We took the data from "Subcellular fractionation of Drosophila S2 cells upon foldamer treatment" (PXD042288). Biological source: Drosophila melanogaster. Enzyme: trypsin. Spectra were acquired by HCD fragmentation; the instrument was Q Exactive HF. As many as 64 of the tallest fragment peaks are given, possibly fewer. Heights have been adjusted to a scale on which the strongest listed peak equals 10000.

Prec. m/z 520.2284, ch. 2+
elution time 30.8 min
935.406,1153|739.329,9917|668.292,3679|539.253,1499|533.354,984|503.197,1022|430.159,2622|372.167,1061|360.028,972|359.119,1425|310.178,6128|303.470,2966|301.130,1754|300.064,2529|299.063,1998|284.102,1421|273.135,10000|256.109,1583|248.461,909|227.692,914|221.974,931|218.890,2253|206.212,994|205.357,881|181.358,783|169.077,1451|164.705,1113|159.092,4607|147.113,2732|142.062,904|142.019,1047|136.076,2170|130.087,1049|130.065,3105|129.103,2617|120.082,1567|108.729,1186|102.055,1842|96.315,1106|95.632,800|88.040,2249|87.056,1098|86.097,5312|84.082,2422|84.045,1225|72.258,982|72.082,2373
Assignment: NWAENDYK
Confidence in the match: 0.99
Chemical formula: C46H62N12O16
Mass error: +1.5 ppm
Explained intensity: 60%
Backbone bonds with an ion: 5 of 7
From protein: Jak pathway signal transduction adaptor molecule (Stam, Q9XTL2)
Location: 115-122
Precursor neutral mass: 1038.442 Da
Assignments:
935.406,1153 = ?|739.329,9917 = y6|668.292,3679 = y5|539.253,1499 = y4|533.354,984 = ?|503.197,1022 = ?|430.159,2622 = internal AEND|372.167,1061 = b3|360.028,972 = ?|359.119,1425 = internal END|310.178,6128 = y2|303.470,2966 = ?|301.130,1754 = b2|300.064,2529 = ?|299.063,1998 = ?|284.102,1421 = b2-NH3|273.135,10000 = a2|256.109,1583 = ?|248.461,909 = ?|227.692,914 = ?|221.974,931 = ?|218.890,2253 = ?|206.212,994 = ?|205.357,881 = ?|181.358,783 = ?|169.077,1451 = ?|164.705,1113 = ?|159.092,4607 = Imm-W|147.113,2732 = y1|142.062,904 = ?|142.019,1047 = ?|136.076,2170 = Imm-Y|130.087,1049 = y1-NH3|130.065,3105 = ?|129.103,2617 = y1-H2O|120.082,1567 = ?|108.729,1186 = ?|102.055,1842 = Imm-E|96.315,1106 = ?|95.632,800 = ?|88.040,2249 = Imm-D|87.056,1098 = a1|86.097,5312 = ?|84.082,2422 = Imm-K-NH3|84.045,1225 = Imm-E-H2O|72.258,982 = ?|72.082,2373 = ?